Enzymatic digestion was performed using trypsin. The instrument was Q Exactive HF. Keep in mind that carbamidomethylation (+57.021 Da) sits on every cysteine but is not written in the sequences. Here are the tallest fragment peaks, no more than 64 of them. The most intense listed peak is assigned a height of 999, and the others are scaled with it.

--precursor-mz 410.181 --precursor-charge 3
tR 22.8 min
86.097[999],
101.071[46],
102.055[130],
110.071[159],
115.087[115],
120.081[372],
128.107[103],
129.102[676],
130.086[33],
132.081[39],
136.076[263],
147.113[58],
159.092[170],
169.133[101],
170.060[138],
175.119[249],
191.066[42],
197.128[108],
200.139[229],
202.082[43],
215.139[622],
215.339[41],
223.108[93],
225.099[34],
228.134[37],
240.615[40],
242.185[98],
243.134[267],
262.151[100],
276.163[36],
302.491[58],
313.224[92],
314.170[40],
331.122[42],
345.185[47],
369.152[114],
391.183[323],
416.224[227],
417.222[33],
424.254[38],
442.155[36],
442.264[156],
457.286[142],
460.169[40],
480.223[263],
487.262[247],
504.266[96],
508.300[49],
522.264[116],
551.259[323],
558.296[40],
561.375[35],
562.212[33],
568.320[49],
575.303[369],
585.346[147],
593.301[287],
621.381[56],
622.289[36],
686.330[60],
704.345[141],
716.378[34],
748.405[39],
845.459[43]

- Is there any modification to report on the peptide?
  Yes: oxidation on M9.

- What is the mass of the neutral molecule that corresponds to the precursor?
  It is 1227.521 Da, since (m/z − 1.00728) × 3 gives that value.

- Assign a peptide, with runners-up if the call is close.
  NSEEFAAAM[Oxidation]SR
How sure: 99%

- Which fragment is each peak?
  175.12: y1 +R | 262.15: y2 +S | 480.22: y4 +AM[Oxidation] | 240.62: y4²⁺ | 551.26: y5 +A | 202.08: b2 +NS | 331.12: b3 +E | 460.17: b4 +E | 345.19: y3-CH4SO | 416.22: y4-CH4SO | 487.26: y5-CH4SO | 558.30: y6-CH4SO | 442.16: b4-H2O | 102.06: imm E | 120.08: imm F